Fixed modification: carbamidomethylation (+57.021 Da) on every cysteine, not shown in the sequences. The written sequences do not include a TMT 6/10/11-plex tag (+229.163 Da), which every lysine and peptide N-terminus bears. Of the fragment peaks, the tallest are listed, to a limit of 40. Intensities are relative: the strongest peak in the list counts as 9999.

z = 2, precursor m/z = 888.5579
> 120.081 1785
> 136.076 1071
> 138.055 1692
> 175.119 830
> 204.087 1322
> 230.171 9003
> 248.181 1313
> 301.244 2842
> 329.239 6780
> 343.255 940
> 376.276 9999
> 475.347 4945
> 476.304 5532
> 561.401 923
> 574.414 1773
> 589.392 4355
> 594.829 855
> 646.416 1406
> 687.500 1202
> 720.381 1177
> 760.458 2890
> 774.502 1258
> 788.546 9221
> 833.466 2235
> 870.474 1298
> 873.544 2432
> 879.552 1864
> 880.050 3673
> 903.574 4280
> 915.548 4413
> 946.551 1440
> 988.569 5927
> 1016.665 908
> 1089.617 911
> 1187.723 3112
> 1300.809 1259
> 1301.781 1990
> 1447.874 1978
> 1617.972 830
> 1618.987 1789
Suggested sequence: VFIGNLN[Deamidated]TLVVK
Probability correct: 0.99
Elemental formula: C78[13C]8H144N16[15N]2O21; Precursor mass error: +2.8 ppm; Matched intensity: 80%; Bonds covered: 11 of 11; Protein's organism: Rattus norvegicus; Measured neutral mass: 1775.101 Da
Annotation: 120.081 [imm F], 230.171 [whole tag], 301.244 [a1], 329.239 [b1], 376.276 [y1], 475.347 [y2], 476.304 [b2], 561.401 [a3], 574.414 [y3], 589.392 [b3], 646.416 [b4], 687.500 [y4], 760.458 [b5], 788.546 [y5], 873.544 [b6], 879.552 [precursor-H2O²⁺], 880.050 [precursor-NH3²⁺], 903.574 [y6], 988.569 [b7], 1016.665 [y7], 1089.617 [b8], 1187.723 [y9], 1300.809 [y10], 1301.781 [b10], 1447.874 [y11]

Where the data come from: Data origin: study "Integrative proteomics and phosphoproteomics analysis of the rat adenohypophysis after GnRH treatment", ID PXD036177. Species sampled: Rattus norvegicus. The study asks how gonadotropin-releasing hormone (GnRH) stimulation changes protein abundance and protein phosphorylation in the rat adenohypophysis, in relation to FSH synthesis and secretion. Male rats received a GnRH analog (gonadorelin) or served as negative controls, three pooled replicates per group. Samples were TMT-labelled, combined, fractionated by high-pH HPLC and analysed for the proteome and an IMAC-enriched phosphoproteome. Experimental condition: material: adenohypophysis; multiplexed conditions: negative control and GnRH (gonadorelin) treated. Digestion was done with trypsin. MS/MS on Q Exactive HF, fragmentation by HCD.